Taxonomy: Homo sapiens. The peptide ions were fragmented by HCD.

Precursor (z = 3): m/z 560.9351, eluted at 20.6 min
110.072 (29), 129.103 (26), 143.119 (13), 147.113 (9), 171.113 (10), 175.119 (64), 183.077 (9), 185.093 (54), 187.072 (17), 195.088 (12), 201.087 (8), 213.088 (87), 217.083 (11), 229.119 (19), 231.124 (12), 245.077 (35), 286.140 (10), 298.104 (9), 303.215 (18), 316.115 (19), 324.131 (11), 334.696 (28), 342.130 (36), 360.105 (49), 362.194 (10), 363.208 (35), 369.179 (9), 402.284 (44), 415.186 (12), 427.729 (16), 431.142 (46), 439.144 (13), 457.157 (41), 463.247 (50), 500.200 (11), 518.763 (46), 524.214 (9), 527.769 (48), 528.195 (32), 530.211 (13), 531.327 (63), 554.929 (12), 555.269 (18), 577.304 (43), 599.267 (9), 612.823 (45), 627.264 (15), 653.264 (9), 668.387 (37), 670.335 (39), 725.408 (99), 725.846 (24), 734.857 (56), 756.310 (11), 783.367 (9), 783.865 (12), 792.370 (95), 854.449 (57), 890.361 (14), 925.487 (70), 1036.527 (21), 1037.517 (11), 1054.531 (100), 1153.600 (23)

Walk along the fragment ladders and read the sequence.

The precursor m/z of 560.9351 at charge 3+ translates to a neutral mass of 1679.783 Da.

Start at 19.018 (water plus a proton) and follow the y series from the C-terminus:
y1 175.119: +156.101 = R
y2 303.215: +128.096 = K
y3 402.284: +99.069 = V
y4 531.327: +129.043 = E
y5 668.387: +137.060 = H
y6 725.408: +57.021 = G
y7 854.449: +129.041 = E
y8 925.487: +71.038 = A
y9 1054.531: +129.044 = E
y10 1153.600: +99.069 = V
Between the last y ion and the whole peptide (MH+): 527.19 = an unresolved gap

b series, N-terminal residue first, counted from a proton (1.007):
b2 213.088: +212.081 = tentatively D + P, order unknown
b3 342.130: +129.042 = E
b4 457.157: +115.027 = D
b5 528.195: +71.038 = A
b6 627.264: +99.069 = V
b7 756.310: +129.046 = E

Reading, N- to C-terminus: [212.081 Da]EDAVEAEGHEVKR (unresolved stretches are given as masses).

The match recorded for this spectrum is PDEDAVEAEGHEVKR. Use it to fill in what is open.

PD accounts for the 212.081 gap (calc. 212.080).
Peptide mass: 1679.775 Da (calculated).

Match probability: 99%
Fragment assignments: 110.072 immonium H; 143.119 internal AV-CO; 171.113 internal AV; 175.119 y1; 183.077 internal EA-H2O; 185.093 a2; 187.072 internal DA; 195.088 internal GH; 201.087 internal EA; 213.088 b2; 217.083 internal DE-CO; 229.119 internal VE; 245.077 internal DE; 286.140 internal DAV; 298.104 internal EDA-H2O; 303.215 y2; 316.115 internal EDA; 324.131 internal EGH; 334.696 y5++; 342.130 b3; 360.105 internal DED; 363.208 y6++; 402.284 y3; 415.186 internal EDAV; 427.729 y7++; 431.142 internal DEDA; 439.144 b4-H2O; 457.157 b4; 463.247 y8++; 500.200 a5; 518.763 y9-H2O++; 527.769 y9++; 528.195 b5; 531.327 y4; 554.929 precursor-H2O+++; 555.269 precursor-H2O+++ iso1; 577.304 y10++; 599.267 a6; 612.823 y11++; 627.264 b6; 668.387 y5; 670.335 y12++; 725.408 y6; 725.846 y13-H2O++; 734.857 y13++; 756.310 b7; 783.367 y14-H2O++; 783.865 y14-H2O++ iso1; 792.370 y14++; 854.449 y7; 925.487 y8; 1036.527 y9-H2O; 1054.531 y9; 1153.600 y10